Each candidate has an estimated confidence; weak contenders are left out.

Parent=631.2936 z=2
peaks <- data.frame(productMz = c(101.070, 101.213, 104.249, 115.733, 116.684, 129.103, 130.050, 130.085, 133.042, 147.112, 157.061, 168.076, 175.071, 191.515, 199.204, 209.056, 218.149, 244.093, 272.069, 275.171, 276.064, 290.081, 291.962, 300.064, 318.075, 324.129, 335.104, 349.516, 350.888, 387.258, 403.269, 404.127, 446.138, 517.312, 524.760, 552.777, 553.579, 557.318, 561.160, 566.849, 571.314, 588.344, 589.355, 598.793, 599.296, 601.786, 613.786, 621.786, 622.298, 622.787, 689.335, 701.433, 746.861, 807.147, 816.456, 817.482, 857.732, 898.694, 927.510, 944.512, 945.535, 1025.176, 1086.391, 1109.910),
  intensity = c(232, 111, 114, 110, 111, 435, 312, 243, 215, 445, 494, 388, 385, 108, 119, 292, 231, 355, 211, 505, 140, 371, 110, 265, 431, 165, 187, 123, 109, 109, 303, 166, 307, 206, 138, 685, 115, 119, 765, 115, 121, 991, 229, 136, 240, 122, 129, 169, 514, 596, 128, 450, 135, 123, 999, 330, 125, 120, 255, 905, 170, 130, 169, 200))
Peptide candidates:
1. (ac)-DC(cam)QDIANKGAK, 99%
Precursor error: -3.3 ppm
Matched intensity: 61%
Residues whose order the peaks leave open: none
Annotated peaks:
816.456 y8
588.344 y6
944.512 y9
561.160 b4
552.777 y10 2+
622.787 p-NH3 2+
622.298 p-H2O 2+
275.171 y3
701.433 y7
147.112 y1
129.103 y1-H2O
318.075 b2
290.081 a2
244.093 internal-QD
130.050 a1
446.138 b3
403.269 y4
300.064 b2-H2O
130.085 y1-NH3
101.070 imm Q
218.149 y2
133.042 imm C(cam)
517.312 y5
571.314 y6-NH3

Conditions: Material from Homo sapiens was analysed. Digested with trypsin. The technique used to fragment the peptides was HCD.